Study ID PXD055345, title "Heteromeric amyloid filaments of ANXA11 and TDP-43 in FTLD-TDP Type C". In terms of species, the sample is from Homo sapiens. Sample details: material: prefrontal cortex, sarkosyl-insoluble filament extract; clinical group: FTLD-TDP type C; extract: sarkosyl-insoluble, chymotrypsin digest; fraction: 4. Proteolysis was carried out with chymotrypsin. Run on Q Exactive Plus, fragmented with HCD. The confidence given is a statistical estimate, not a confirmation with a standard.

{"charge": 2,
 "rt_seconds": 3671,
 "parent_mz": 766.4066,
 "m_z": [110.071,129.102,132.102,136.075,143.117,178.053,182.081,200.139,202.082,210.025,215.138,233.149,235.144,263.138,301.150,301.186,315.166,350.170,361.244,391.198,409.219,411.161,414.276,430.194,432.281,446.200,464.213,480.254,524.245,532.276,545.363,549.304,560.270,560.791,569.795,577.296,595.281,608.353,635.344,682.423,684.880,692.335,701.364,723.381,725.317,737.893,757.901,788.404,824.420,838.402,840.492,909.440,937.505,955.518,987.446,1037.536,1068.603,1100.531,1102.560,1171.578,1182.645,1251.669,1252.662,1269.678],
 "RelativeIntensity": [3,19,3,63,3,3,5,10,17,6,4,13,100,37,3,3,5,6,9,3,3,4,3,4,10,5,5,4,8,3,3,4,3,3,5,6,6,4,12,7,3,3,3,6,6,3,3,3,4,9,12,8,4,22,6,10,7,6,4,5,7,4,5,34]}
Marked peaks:
ion	m/z
y1+ +L	132.102
y2+ +T	233.149
y3+ +K	361.244
y4+ +A	432.281
y5+ +I	545.363
y6+ +H	682.423
y8+ +GT	840.492
y9+ +D	955.518
y10+ +I	1068.603
y11+ +N	1182.645
y12+ +S	1269.678
y12++	635.344
y13++ +V	684.880
b2+ +YV	263.138
b3+ +S	350.170
b4+ +N	464.213
b5+ +I	577.296
b9+	987.446
b10+ +I	1100.531
b11+ +A	1171.578
y2-H2O+	215.138
y9-H2O+	937.505
y12-H2O+	1251.669
b4-H2O+	446.200
b5-NH3+	560.270
a2+	235.144
a5+	549.304
prec-NH3++	757.901
internal AK	200.139
internal SN	202.082
internal VSN	301.150
internal AKT	301.186
internal SNI	315.166
internal GTHI	409.219
internal DGTH	411.161
internal SNID	430.194
immonium H	110.071
immonium Y	136.075
y12-H2O+ M+1	1252.662
Interpretation: YVSNIDGTHIAKTL
Assignment confidence: 99%
Modified residues: none; Theoretical neutral mass: 1530.8042 Da; Precursor mass error: -3.6 ppm; Explained intensity: 78%; Backbone bonds with an ion: 12 of 13; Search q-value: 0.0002; Protein match: Glucose-6-phosphate isomerase (GPI, P06744); Residues: 183-196; Measured neutral mass: 1530.799 Da; Order not shown by the fragments: G7-T8